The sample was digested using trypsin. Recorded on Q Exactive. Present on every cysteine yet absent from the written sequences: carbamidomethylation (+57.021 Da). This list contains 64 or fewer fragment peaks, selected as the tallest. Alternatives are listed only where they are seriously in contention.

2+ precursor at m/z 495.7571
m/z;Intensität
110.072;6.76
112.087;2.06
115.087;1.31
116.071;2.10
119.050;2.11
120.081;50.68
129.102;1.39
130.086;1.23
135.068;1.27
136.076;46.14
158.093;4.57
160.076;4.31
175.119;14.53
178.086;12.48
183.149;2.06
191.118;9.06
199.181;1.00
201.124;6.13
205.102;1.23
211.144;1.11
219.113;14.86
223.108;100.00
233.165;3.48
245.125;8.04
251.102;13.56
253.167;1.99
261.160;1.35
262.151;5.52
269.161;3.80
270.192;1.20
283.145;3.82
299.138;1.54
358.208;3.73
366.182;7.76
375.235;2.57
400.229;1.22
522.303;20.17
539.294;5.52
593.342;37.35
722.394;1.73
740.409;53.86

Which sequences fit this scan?
SYFAFLSR
Chance of being right: 0.99

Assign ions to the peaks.
imm(R-17) 112.09, imm(F) 120.08, imm(Y) 136.08, y1-17 158.09, y1 175.12, internal FA-28 191.12, internal LS 201.12, internal FA 219.11, a2 223.11, internal FL-28 233.17, y2-17 245.13, b2 251.10, internal FL 261.16, y2 262.15, y3-17 358.21, internal FAF 366.18, y3 375.24, y4 522.30, y5 593.34, y6-18 722.39, y6 740.41

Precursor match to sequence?
The calculated m/z is 495.7558, so the error is +2.6 ppm.

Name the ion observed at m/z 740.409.
The identity of the m/z 740.409 peak is y6: the last 6 residues (FAFLSR), charge 1+.

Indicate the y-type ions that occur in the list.
y1, y2, y3, y4, y5 and y6.

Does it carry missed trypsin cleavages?
None were missed.